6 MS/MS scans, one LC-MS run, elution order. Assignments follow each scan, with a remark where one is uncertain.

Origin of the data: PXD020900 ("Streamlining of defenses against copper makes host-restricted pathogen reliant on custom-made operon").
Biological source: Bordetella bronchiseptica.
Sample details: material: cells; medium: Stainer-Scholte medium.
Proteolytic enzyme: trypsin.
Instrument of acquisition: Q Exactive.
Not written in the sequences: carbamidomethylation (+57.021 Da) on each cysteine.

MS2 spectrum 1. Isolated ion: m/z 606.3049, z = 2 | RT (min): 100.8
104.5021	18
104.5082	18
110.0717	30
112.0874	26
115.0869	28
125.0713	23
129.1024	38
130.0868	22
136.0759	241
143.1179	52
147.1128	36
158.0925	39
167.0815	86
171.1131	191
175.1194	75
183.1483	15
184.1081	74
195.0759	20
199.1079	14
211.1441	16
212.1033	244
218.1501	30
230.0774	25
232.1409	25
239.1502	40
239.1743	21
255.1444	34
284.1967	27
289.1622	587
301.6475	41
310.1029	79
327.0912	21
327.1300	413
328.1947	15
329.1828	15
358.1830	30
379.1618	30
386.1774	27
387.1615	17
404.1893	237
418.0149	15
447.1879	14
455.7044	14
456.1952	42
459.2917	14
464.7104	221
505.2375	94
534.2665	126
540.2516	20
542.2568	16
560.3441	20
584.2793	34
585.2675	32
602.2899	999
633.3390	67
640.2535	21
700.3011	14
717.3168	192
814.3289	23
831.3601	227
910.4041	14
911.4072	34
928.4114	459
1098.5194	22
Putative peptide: IGIPNDPTN[+0.9840]GGR
Probability correct: 99%
Chemical formula: C50H82N16O19
Explained intensity: 79%
Stretches of unproven order: none
Assignments: y6 (602.2899); y3 (289.1622); y9 (928.4114); int(PND) (327.1300); int(PN) (212.1033); y4 (404.1893); y8 (831.3601); y9²⁺ (464.7104); y7 (717.3168); b2 (171.1131); y5 (505.2375); y1 (175.1194); int(PN-CO) (184.1081); a2 (143.1179); y9-NH3²⁺ (456.1952); y6²⁺ (301.6475); y1-NH3 (158.0925); y6-H2O (584.2793); y6-NH3 (585.2675); y4-H2O (386.1774); b3 (284.1967); imm. R-NH3 (112.0874); int(ND) (230.0774); y2 (232.1409); y8-NH3 (814.3289); y11 (1098.5194); int(PNDPTN[+0.9840]) (640.2535); y4-NH3 (387.1615); int(IP) (211.1441); int(IP-CO) (183.1483); int(PT) (199.1079); y9-H2O²⁺ (455.7044); y9-H2O (910.4041)

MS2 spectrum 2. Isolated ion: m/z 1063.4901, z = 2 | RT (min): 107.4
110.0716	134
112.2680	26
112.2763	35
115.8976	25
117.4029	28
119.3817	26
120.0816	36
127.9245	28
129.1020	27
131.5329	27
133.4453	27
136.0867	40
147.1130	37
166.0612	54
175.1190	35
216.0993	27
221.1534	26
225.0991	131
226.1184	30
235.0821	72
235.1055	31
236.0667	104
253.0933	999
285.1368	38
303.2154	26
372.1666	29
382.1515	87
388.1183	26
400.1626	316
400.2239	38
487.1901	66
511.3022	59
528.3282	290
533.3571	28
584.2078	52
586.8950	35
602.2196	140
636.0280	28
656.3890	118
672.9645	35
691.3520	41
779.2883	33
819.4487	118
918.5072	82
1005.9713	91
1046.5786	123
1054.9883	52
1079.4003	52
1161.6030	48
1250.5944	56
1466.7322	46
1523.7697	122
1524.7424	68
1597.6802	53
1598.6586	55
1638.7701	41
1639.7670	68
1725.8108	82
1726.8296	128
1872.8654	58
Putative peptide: DHFSDGGTFDQVYQPQRK isolated at M+1
Probability correct: 99%
Chemical formula: C93H133N27O31
Explained intensity: 75%
Stretches of unproven order: D1-H2, G7-F9, P15-Q16
Assignments: b2 (253.0933); b3 (400.1626); y4 (528.3282); b5 (602.2196); imm. H (110.0716); a2 (225.0991); y8 (1046.5786); y13 (1523.7697); y6 (819.4487); y5 (656.3890); b3-H2O (382.1515); y15 (1725.8108); y7 (918.5072); b2-H2O (235.0821); y14+i (1639.7670); b4 (487.1901); y4-NH3 (511.3022); y16 (1872.8654); b14 (1597.6802); b10 (1079.4003); b5-H2O (584.2078); y9 (1161.6030); y12 (1466.7322); y14 (1638.7701); int(HF) (285.1368); y1 (147.1130); imm. F (120.0816); int(QP) (226.1184); a3 (372.1666); int(GGT) (216.0993); y1-H2O (129.1020); y2 (303.2154)

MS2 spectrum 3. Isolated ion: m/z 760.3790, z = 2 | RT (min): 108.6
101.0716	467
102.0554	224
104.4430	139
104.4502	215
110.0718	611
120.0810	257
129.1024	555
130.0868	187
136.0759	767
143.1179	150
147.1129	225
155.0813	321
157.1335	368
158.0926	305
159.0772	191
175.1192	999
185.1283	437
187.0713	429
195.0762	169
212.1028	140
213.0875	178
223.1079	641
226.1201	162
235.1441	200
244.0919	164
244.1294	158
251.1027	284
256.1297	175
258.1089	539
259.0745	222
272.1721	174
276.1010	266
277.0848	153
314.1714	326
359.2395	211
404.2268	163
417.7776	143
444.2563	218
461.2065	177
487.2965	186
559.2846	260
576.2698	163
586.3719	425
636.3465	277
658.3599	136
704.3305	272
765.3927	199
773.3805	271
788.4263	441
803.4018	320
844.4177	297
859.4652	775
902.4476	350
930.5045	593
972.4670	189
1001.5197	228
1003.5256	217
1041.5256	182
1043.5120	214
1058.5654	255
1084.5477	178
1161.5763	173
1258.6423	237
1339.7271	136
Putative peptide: LAEM[+15.9949]QAASDVQALR isolated at M+1
Probability correct: 99%
Chemical formula: C62H107N19O23S
Explained intensity: 34%
Stretches of unproven order: L1-A2, S8-D9, A12-L13
Assignments: y1 (175.1192); y8 (859.4652); y9 (930.5045); imm. Q (101.0716); y7 (788.4263); b2 (185.1283); y5 (586.3719); a2 (157.1335); b3 (314.1714); y1-NH3 (158.0926); y10 (1058.5654); imm. E (102.0554); y3 (359.2395); y4 (487.2965); y10-NH3 (1041.5256); b4 (461.2065)

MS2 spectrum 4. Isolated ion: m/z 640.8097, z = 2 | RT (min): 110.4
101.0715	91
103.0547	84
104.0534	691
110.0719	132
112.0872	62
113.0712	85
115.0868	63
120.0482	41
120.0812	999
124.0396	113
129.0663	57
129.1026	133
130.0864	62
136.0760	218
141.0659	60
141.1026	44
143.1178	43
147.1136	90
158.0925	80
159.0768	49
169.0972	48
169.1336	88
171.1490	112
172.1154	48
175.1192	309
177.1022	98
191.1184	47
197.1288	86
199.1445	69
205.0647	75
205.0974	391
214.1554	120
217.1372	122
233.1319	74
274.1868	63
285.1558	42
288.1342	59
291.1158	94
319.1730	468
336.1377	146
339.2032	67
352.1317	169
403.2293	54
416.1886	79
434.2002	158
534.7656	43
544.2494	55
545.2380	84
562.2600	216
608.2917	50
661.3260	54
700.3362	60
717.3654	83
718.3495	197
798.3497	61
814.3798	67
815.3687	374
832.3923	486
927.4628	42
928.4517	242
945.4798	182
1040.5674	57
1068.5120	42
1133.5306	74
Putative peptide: FGMINGVQN[+0.9840]GSR
Probability correct: 99%
Chemical formula: C53H85N17O18S
Explained intensity: 66%
Stretches of unproven order: G10-S11
Assignments: imm. F (120.0812); imm. M (104.0534); y8 (832.3923); y3 (319.1730); b2 (205.0974); y8-NH3 (815.3687); y1 (175.1192); y9-NH3 (928.4517); y5 (562.2600); y7 (718.3495); y9 (945.4798); y4 (434.2002); b3 (336.1377); a2 (177.1022); imm. Q (101.0715); y5-NH3 (545.2380); y1-NH3 (158.0925); y4-H2O (416.1886); y11 (1133.5306); y8-H2O (814.3798); imm. R-NH3 (112.0872); y7-H2O (700.3362); y5-H2O (544.2494); y6 (661.3260); y9-H2O (927.4628); int(ING) (285.1558)

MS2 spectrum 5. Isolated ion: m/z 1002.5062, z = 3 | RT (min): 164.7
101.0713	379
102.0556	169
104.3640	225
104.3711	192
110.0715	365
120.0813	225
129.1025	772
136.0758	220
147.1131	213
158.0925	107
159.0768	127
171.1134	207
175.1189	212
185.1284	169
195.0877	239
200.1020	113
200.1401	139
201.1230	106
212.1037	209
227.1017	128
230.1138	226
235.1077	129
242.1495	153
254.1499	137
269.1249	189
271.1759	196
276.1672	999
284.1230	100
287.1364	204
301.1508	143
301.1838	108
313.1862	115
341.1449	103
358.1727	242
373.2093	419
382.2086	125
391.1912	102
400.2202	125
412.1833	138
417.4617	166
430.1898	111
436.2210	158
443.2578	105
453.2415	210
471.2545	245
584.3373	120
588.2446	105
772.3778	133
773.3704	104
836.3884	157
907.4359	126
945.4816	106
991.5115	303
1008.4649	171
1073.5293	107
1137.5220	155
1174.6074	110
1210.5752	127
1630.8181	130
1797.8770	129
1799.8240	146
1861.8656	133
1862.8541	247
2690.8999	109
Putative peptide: LGTQALGAETAKPALNDDVETANM[+15.9949]LADTR isolated at M+3
Probability correct: 65%
Also possible: LGTQALGAETAKPALN[+0.9840]DDVETANM[+15.9949]LADTR isolated at M+2, probability 25%
Assignments (best match): y2 (276.1672); imm. Q (101.0713); y17+i (1862.8541); b5 (471.2545); int(GTQA) (358.1727); y1 (175.1189); b5-H2O (453.2415); b2 (171.1134); int(GTQ) (287.1364); int(GTQ-H2O) (269.1249); y9 (1008.4649); imm. E (102.0556); y7 (836.3884); y10 (1137.5220); int(ALG) (242.1495); int(TQA) (301.1508); b3-H2O (254.1499); y17 (1861.8656); y8 (907.4359); b4 (400.2202); b4-H2O (382.2086); b6 (584.3373); int(QAL) (313.1862); y1-NH3 (158.0925); y10-CH4SO (1073.5293); y3 (391.1912)

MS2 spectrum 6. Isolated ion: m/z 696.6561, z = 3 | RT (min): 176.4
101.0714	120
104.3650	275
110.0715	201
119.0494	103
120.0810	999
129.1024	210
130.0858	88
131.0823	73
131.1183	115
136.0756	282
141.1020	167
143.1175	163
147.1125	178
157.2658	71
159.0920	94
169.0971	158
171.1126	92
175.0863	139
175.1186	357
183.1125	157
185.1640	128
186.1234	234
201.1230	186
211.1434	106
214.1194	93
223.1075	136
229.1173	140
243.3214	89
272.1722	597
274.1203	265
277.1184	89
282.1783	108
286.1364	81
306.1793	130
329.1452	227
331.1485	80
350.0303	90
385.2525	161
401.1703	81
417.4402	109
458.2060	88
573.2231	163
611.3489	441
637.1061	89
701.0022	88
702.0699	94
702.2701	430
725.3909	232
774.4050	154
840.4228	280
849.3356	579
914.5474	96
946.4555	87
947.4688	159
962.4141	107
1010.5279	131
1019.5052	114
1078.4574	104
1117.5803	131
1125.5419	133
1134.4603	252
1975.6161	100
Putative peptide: RGEDDEFIDGLDNPEIPR isolated at M+1
Probability correct: 90%
Chemical formula: C88H135N25O34
Explained intensity: 52%
Stretches of unproven order: R1-D4, P14-E15
Assignments: imm. F (120.0810); y2 (272.1722); b7 (849.3356); y5 (611.3489); b6 (702.2701); y1 (175.1186); y7 (840.4228); b10 (1134.4603); y6 (725.3909); int(ID-CO) (201.1230); int(GL-CO) (143.1175); b5 (573.2231); y3 (385.2525); int(ID) (229.1173); y10 (1125.5419); y9 (1010.5279); y5²⁺ (306.1793); b8 (962.4141); int(IP) (211.1434); int(GL) (171.1126); int(EF) (277.1184); b4 (458.2060)